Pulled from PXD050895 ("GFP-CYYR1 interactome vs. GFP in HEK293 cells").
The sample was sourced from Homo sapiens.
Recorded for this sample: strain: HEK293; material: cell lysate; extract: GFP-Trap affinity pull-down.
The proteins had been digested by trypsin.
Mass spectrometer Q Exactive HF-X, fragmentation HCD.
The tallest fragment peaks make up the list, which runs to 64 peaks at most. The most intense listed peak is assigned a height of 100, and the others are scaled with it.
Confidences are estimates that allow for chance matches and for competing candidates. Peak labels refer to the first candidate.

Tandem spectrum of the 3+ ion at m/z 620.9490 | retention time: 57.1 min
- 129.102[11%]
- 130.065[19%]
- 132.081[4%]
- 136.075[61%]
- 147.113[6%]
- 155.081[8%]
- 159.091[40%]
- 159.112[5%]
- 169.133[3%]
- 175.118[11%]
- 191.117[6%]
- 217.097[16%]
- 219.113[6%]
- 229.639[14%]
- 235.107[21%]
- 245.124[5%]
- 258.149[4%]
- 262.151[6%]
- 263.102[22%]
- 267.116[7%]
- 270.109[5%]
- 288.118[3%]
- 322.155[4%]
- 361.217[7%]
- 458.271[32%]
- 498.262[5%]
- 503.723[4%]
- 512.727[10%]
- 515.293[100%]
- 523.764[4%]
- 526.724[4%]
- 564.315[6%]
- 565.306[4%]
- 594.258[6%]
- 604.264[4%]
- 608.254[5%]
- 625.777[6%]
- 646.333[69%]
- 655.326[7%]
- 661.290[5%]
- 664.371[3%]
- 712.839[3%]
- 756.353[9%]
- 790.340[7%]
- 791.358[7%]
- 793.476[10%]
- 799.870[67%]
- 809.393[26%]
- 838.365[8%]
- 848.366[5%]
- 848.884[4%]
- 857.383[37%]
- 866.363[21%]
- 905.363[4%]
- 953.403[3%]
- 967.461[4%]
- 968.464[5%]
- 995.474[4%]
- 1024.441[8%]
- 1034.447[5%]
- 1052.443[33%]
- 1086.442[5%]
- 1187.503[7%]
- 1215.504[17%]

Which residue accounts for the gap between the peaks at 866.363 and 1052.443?
The observed gap, 186.080, agrees with the residue mass of tryptophan (W), 186.079.

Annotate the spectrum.
  175.118 y1 +R
  262.151 y2 +S
  361.217 y3 +V
  458.271 y4 +P
  229.639 y4 2+
  515.293 y5 +G
  258.149 y5 2+
  646.333 y6 +M
  809.393 y7 +Y
  995.474 y8 +W
  655.326 y11 2+ +RSA
  712.839 y12 2+ +D
  756.353 y13 2+ +S
  799.870 y14 2+ +S
  857.383 y15 2+ +D
  263.102 b2 +FD
  866.363 b8
  1052.443 b9 +W
  526.724 b9 2+
  1215.504 b10 +Y
  608.254 b10 2+
  245.124 y2-NH3
  498.262 y5-NH3
  235.107 a2
  838.365 a8
  1024.441 a9
  1187.503 a10
  155.081 int GP
  136.075 immonium Y
  159.091 immonium W

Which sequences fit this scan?
1. FDSSDRSAWYMGPVSR [confident]

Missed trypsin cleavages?
No cut occurred after R6, so the count is 1.